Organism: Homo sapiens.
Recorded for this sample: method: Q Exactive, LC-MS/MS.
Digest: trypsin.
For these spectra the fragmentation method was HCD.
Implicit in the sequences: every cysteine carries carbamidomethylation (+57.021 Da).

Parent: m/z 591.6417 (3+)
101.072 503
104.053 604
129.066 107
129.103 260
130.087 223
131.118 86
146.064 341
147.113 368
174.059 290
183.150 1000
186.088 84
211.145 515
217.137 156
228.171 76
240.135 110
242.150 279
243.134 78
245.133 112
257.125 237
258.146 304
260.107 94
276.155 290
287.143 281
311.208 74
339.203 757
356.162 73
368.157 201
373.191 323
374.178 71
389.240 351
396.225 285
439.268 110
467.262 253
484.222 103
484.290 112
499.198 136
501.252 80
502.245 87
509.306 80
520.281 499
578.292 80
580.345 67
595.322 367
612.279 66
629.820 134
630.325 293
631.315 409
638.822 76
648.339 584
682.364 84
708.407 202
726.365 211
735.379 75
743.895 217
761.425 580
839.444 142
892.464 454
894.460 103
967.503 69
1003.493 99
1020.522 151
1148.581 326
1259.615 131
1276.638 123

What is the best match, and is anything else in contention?
#1 (ac)-MLPLQGAQMLQMLEK, probability 0.99

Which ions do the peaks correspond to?
147.113,y1+
276.155,y2+
389.240,y3+
520.281,y4+
648.339,y5+
761.425,y6+
892.464,y7+
1020.522,y8+
1148.581,y10+
1276.638,y11+
638.822,y11++
743.895,y13++
174.059,b1+
287.143,b2+
682.364,b6+
129.103,y1-H2O+
130.087,y1-NH3+
258.146,y2-H2O+
630.325,y5-H2O+
631.315,y5-NH3+
1003.493,y8-NH3+
1259.615,y11-NH3+
629.820,y11-H2O++
146.064,a1+
129.066,GA internal
183.150,LP-CO internal
186.088,QG internal
211.145,LP internal
217.137,ML-CO internal
242.150,LQ internal
243.134,LE internal
245.133,ML internal
257.125,QGA internal
260.107,QM internal
339.203,PLQ internal
356.162,MLE-H2O internal
373.191,QML internal
374.178,MLE internal
396.225,PLQG internal
467.262,PLQGA internal
501.252,QMLQ internal
595.322,PLQGAQ internal
101.072,Imm-Q
104.053,Imm-M

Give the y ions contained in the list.
y1, y2, y3, y4, y5, y6, y7, y8, y10, y11 and y13.

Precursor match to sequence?
Expected m/z 591.6418; deviation -0.1 ppm.

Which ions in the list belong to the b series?
b1, b2 and b6.

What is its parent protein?
Glycine N-acyltransferase (GLYAT, Q6IB77), residues 2 to 16.